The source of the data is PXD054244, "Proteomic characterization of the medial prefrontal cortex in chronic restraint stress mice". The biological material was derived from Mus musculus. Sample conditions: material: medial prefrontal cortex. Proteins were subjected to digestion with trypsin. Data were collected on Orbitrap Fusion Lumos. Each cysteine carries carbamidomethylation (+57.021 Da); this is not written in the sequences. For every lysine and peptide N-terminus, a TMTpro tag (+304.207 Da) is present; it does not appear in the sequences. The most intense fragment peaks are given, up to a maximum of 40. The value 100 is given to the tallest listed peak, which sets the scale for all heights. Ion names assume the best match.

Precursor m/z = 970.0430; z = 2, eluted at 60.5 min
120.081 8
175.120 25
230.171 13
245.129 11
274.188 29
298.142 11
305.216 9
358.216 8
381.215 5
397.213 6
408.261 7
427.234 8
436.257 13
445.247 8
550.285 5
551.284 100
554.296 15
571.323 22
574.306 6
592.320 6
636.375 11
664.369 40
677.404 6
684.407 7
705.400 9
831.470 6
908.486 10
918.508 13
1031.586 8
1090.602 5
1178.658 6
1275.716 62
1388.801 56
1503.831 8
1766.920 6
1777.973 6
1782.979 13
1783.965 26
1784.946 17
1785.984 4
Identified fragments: 120.081: Imm-F | 175.120: y1 | 245.129: int(PF) | 274.188: y2 | 298.142: int(PAE) | 305.216: intact tag | 358.216: int(IPF) | 397.213: int(PAEV) | 408.261: a1 | 436.257: b1 | 445.247: int(PFLS) | 551.284: b2 | 554.296: y5-17 | 571.323: y5 | 636.375: a3 | 664.369: b3 | 684.407: y6 | 705.400: int(PFLSFL) | 831.470: y7 | 908.486: b5 | 918.508: y8 | 1031.586: y9 | 1090.602: b7-18 | 1178.658: y10 | 1275.716: y11 | 1388.801: y12 | 1503.831: y13
Rank 1: MDIPFLSFLPAEVR, 0.99
Modified residues: only the fixed ones | Chemical formula: C85[13C]7H144N18[15N]2O23S | Theoretical neutral mass: 1938.0609 Da | Explained intensity: 81% | Bond coverage: 11 of 13 | From protein: YjeF N-terminal domain-containing protein 3 (Yjefn3, F6W8I0) | Residues: 122-135 | Organism: Mus musculus | Precursor neutral mass: 1938.071 Da